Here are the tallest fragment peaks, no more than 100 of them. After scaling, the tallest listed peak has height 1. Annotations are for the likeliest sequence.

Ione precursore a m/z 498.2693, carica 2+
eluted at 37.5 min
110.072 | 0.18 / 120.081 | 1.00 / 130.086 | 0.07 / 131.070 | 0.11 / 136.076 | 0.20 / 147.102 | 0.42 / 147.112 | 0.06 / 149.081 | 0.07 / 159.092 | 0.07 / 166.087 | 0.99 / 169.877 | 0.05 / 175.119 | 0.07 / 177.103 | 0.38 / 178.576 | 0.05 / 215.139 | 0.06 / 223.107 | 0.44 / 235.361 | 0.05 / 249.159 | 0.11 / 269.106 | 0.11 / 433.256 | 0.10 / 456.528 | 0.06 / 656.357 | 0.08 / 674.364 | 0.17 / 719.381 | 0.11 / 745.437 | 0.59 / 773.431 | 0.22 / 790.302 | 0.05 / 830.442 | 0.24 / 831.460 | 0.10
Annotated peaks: 166.087 [y1 +F]; 223.107 [y2 +G]; 719.381 [y7]; 433.256 [b3 +LYR]; 674.364 [b6 +PGS]; 773.431 [b7 +V]; 830.442 [b8 +G]; 656.357 [b6-H2O]; 249.159 [a2]; 745.437 [a7]; 120.081 [imm(F)]; 136.076 [imm(Y)]
Peptide matches: {"LYRPGSVGF": "confident"}
Error: +0.4 ppm
Backbone bonds with an ion: 5 of 8
Observed mass: 994.524 Da
Order not shown by the fragments: L1-Y2, P4-S6

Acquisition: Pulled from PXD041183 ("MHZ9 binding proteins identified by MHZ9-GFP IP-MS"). The sample was sourced from Oryza sativa. Seedlings treated with ethylene, proteins extracted in NP-40 IP buffer, GFP-Trap bead immunoprecipitation, elution in SDS loading buffer; LC-MS/MS on a Q Exactive. Recorded for this sample: material: etiolated seedlings; treatment: ethylene; dose: 10 μL/L; time: 8 h ethylene, 2-day-old seedlings; extract: GFP-Trap immunoprecipitation. Enzyme used for proteolysis: trypsin. Mass spectrometer: Q Exactive.